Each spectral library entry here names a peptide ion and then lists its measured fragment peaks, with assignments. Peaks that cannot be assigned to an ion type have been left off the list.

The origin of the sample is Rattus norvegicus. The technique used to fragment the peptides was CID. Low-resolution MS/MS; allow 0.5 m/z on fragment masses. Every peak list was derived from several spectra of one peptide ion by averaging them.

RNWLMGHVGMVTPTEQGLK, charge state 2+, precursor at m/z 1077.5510
701.50=213 = b5
772.50=876 = y7
773.50=260 = y7 13C
855.60=261 = b15^2+ or y8-H2O
873.50=684 = y8
874.60=229 = y8 13C
895.50=432 = b7
896.60=184 = b7 13C
919.50=223 = b16^2+
966.50=317 = a8
972.60=291 = y9
994.50=811 = b8
1160.60=517 = y11
1161.60=282 = y11 13C
1182.50=316 = b10
1183.50=174 = b10 13C
1253.60=362 = a11
1259.70=257 = y12
1281.60=999 = b11
1282.70=598 = b11 13C
1364.70=946 = b12-H2O
1365.60=692 = b12-H2O 13C
1382.70=434 = b12
1383.70=287 = b12 13C
1709.80=383 = b15
1710.90=300 = b15 13C
Conf.: 99%

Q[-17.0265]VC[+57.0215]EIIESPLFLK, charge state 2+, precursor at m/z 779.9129
260.20=51 = y2
407.20=144 = y3
500.10=182 = b4
501.10=39 = b4 13C
585.00=106 = a5
613.10=599 = b5
617.40=474 = y5
686.40=38 = y6-H2O
704.40=902 = y6
705.40=162 = y6 13C
726.20=999 = b6
727.20=368 = b6 13C
815.40=117 = y7-H2O
833.40=686 = y7
834.40=234 = y7 13C
855.20=645 = b7
856.20=113 = b7 13C
928.50=91 = y8-H2O
942.20=527 = b8
943.30=145 = b8 13C
946.50=502 = y8
947.50=115 = y8 13C
1041.50=57 = y9-H2O
1059.50=59 = y9
1134.40=52 = b10-H2O
1152.20=188 = b10
1299.30=291 = b11
1300.30=94 = b11 13C
1412.40=342 = b12
1413.40=174 = b12 13C
Conf.: 99%

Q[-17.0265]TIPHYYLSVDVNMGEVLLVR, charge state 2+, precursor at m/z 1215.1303
560.20=258 = b5
695.30=206 = a6
705.30=160 = b6-H2O
723.20=500 = b6
785.50=195 = y7
886.30=599 = b7
887.20=180 = b7 13C
971.40=140 = a8
999.30=723 = b8
1030.50=496 = y9
1031.30=170 = y9 13C
1052.50=440 = y18^2+
1068.40=318 = b9-H2O
1086.30=213 = b9
1129.60=813 = y10
1130.70=348 = y10 13C
1185.30=196 = b10
1244.50=507 = y11
1245.70=264 = y11 13C
1300.40=584 = b11
1301.50=234 = b11 13C
1343.40=320 = y12
1344.50=180 = y12 13C
1399.50=297 = b12
1400.50=185 = b12 13C
1430.50=999 = y13
1431.70=434 = y13 13C
1543.70=559 = y14
1544.60=312 = y14 13C
1706.70=623 = y15
1707.60=405 = y15 13C
1830.70=167 = b16
1869.70=449 = y16
1929.80=154 = b17
1930.90=158 = b17 13C
Conf.: 99%

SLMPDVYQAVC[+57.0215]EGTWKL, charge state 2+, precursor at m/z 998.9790
625.30=34 = b6-H2O
643.30=68 = b6
733.40=59 = y6
806.30=39 = b7
824.60=80 = y14-H2O^2+
833.60=999 = y14^2+
893.40=235 = y7
894.30=79 = y7 13C
899.20=400 = y15^2+
934.40=69 = b8
935.40=28 = b8 13C
987.30=30 = b9-H2O
1063.50=107 = y9
1064.40=51 = y9 13C
1104.40=113 = b10
1105.30=47 = b10 13C
1191.50=92 = y10
1192.50=50 = y10 13C
1264.40=32 = b11
1354.50=176 = y11
1355.50=121 = y11 13C
1665.60=118 = y14
1666.60=90 = y14 13C
Conf.: 99%

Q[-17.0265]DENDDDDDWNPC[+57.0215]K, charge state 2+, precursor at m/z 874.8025
404.20=807 = y3
405.20=75 = y3 13C
518.20=556 = y4
519.30=83 = y4 13C
585.20=105 = b5
697.40=124 = y11^2+
700.20=104 = b6
704.40=122 = y5
801.30=70 = y6-H2O
815.20=111 = b7
816.20=46 = b7 13C
819.50=142 = y13^2+ or y6
865.80=45 = prec-H2O^2+
930.20=85 = b8
934.30=84 = y7
1027.20=53 = b9-H2O
1049.30=105 = y8
1050.40=41 = y8 13C
1164.40=92 = y9
1213.20=129 = b10-H2O
1231.20=999 = b10
1232.20=307 = b10 13C
1279.30=60 = y10
1345.20=504 = b11
1346.30=205 = b11 13C
Conf.: 99%

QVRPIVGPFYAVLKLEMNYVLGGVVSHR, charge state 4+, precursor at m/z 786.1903
399.40=130 = y3
498.30=343 = y4
597.40=95 = y5
615.10=258 = b11^2+
654.40=302 = y6
655.50=134 = y6 13C
711.40=999 = y7
712.40=341 = y7 13C
721.10=158 = b13^2+
740.70=478 = b19^3+
750.30=98 = b7
824.40=785 = y8
825.50=261 = y8 13C
851.50=197 = y15^2+
906.40=301 = b16^2+
908.20=128 = y16^2+
923.50=128 = y9
957.50=122 = y17^2+
971.80=192 = b17^2+
1028.80=698 = b18^2+
1110.20=483 = b19^2+
1159.80=401 = b20^2+
Conf.: 99%